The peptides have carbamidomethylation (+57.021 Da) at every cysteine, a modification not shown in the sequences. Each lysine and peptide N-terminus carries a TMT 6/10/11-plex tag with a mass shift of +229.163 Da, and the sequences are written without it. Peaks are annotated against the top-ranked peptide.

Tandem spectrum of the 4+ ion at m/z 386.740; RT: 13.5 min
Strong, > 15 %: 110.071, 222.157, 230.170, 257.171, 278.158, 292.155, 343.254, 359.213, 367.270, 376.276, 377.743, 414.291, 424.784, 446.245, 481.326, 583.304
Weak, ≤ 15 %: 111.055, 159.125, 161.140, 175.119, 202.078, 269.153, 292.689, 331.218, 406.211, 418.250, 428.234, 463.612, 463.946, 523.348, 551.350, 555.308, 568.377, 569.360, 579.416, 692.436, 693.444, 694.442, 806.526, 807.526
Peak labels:
376.276 y1+
367.270 y2++
424.784 y3++
481.326 y4++
359.213 b1+
446.245 b2+
583.304 b3+
292.155 b3++
406.211 b5++
428.234 b2-H2O+
331.218 a1+
418.250 a2+
555.308 a3+
110.071 imm. H
230.170 cleaved tag
Sequence: ESHIDKK
Estimated probability: 0.99
Other contenders: none close
Calculated mass: 1542.9338 Da | Cleavages seen: 6 of 6 | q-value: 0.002

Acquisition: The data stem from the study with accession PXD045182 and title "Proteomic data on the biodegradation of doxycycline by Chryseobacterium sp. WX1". The sample originates from Chryseobacterium sp. P567. The proteins had been digested by trypsin. Spectra were acquired by HCD fragmentation; the instrument was Orbitrap Exploris 480.